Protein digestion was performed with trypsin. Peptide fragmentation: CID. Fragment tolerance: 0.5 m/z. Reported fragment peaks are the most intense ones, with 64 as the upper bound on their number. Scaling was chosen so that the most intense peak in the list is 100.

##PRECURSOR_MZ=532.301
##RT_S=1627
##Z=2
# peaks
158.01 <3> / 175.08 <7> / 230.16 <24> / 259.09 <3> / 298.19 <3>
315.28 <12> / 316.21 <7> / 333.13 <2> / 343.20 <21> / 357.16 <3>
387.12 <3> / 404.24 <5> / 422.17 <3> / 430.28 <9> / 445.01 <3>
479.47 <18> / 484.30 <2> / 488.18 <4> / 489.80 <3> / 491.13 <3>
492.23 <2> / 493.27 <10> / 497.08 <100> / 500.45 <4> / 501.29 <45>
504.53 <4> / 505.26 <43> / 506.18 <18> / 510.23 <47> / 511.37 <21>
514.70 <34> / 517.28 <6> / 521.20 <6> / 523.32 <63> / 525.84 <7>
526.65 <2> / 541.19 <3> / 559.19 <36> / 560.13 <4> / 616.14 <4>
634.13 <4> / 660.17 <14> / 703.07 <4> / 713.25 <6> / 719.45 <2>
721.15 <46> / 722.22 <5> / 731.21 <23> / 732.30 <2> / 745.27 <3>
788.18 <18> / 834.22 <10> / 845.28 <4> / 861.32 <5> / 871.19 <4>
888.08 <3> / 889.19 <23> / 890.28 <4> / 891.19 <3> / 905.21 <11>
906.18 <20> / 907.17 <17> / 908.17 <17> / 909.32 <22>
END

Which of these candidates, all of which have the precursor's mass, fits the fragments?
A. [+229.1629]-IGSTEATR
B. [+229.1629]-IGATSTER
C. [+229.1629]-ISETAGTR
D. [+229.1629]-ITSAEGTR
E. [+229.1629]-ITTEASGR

Option C: [+229.1629]-ISETAGTR. Matched b and y fragment ions: 6 for A, 6 for B, 13 for C, 7 for D and 5 for E.

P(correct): 0.99
Marked peaks:
| m/z | ion |
|---|---|
| 158.01 | y1-NH3 |
| 175.08 | y1 |
| 315.28 | a1 |
| 333.13 | y3 |
| 343.20 | b1 |
| 387.12 | y4-NH3 |
| 430.28 | b2 |
| 505.26 | y5 |
| 506.18 | y5 iso1 |
| 523.32 | p-H2O²⁺ |
| 541.19 | b3-H2O |
| 559.19 | b3 |
| 560.13 | b3 iso1 |
| 616.14 | y6-H2O |
| 634.13 | y6 |
| 660.17 | b4 |
| 713.25 | b5-H2O |
| 721.15 | y7 |
| 722.22 | y7 iso1 |
| 731.21 | b5 |
| 732.30 | b5 iso1 |
| 788.18 | b6 |
| 861.32 | a7 |
| 871.19 | b7-H2O |
| 889.19 | b7 |
| 890.28 | b7 iso1 |